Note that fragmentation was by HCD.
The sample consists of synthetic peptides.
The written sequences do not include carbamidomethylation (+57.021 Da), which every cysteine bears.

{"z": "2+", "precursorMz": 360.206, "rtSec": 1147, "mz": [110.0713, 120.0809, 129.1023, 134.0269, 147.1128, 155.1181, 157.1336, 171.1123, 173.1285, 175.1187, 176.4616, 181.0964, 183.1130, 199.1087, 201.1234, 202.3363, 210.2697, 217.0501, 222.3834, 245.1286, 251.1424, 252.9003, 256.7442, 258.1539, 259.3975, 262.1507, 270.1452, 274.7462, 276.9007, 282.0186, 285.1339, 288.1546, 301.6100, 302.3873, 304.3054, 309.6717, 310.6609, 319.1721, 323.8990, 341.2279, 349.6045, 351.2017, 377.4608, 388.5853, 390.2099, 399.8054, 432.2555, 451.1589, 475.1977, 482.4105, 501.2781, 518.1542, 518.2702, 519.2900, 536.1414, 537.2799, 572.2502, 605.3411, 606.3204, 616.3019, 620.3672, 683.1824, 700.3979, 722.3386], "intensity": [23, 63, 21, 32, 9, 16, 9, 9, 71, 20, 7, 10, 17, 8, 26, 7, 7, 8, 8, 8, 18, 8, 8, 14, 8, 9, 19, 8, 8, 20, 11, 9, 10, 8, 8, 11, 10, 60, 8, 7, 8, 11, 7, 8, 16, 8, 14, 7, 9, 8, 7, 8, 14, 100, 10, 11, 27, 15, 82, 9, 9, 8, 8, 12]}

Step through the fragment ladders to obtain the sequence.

The precursor at m/z 360.206 with charge 2+ has a neutral mass of 718.397 Da.

With water plus a proton (19.018) as the starting point, the y ladder from the C-terminus reads:
y1 175.1187: +156.1009 = R
y2 262.1507: +87.0320 = S
y3 319.1721: +57.0214 = G
y4 432.2555: +113.0834 = L/I
y5 519.2900: +87.0345 = S
y6 606.3204: +87.0304 = S
Between the last y ion and the whole peptide (MH+): 113.08 = L/I

From a start of one proton (1.007), the b ions read from the N-terminal end:
b2 201.1234: +200.1161 = a gap that may be L/I + S, or T + V (this step gives no order)
b3 288.1546: +87.0312 = S

The matching peptide is LSSLGSR; 718.397 Da is its calculated mass. Note that the steps do not separate L from I.

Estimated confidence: 0.99
Assigned peaks: 175.1187 -> y1 | 262.1507 -> y2 | 319.1721 -> y3 | 432.2555 -> y4 | 519.2900 -> y5 | 606.3204 -> y6 | 201.1234 -> b2 | 288.1546 -> b3 | 501.2781 -> y5-H2O | 251.1424 -> y5-H2O 2+ | 183.1130 -> b2-H2O | 270.1452 -> b3-H2O | 173.1285 -> a2 | 351.2017 -> parent-H2O 2+ | 171.1123 -> int(LG)